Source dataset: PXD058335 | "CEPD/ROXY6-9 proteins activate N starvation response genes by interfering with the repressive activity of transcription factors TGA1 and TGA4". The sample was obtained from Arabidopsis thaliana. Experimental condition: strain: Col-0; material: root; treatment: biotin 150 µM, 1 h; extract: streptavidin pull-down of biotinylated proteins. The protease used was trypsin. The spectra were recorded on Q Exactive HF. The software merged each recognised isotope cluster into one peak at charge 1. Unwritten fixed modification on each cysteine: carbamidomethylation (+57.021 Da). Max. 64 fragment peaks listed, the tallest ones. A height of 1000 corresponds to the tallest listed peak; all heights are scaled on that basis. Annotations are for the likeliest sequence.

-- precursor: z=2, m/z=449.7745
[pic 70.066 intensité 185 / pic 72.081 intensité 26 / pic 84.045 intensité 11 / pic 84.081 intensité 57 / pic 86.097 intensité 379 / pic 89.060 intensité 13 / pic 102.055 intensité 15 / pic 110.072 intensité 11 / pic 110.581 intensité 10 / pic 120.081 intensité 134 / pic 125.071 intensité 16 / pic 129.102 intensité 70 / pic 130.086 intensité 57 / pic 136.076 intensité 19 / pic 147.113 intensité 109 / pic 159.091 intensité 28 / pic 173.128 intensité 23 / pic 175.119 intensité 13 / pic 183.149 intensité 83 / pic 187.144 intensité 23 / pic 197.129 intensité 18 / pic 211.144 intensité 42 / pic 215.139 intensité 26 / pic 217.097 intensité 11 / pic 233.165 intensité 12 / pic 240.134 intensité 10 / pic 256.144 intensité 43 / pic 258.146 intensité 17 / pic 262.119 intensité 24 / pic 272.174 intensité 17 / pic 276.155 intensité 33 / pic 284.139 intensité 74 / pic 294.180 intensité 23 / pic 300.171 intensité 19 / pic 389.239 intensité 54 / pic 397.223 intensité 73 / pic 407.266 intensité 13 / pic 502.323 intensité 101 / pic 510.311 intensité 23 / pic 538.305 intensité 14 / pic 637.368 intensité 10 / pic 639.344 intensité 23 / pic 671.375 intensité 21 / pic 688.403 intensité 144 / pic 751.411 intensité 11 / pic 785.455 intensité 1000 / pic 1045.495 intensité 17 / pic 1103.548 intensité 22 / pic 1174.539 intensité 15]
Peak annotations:
147.113 y_1 +K
276.155 y_2 +E
389.239 y_3 +L
502.323 y_4 +L
688.403 y_5 +W
785.455 y_6 +P
211.144 b_2 +LP
397.223 b_3 +W
510.311 b_4 +L
129.102 y_1-H2O
130.086 y_1-NH3
258.146 y_2-H2O
671.375 y_5-NH3
183.149 a_2
256.144 internal-PW-CO
272.174 internal-WL-CO
284.139 internal-PW
300.171 internal-WL
639.344 internal-PWLLE
70.066 P immonium
84.045 E-H2O immonium
84.081 K-NH3 immonium
86.097 L/I immonium
102.055 E immonium
159.091 W immonium
Ranked matches:
1. LPWLLEK, 99%
Calculated mass: 897.5324 Da | Mass error: +2.3 ppm | Matched intensity: 84% | Backbone bonds with an ion: 6 of 6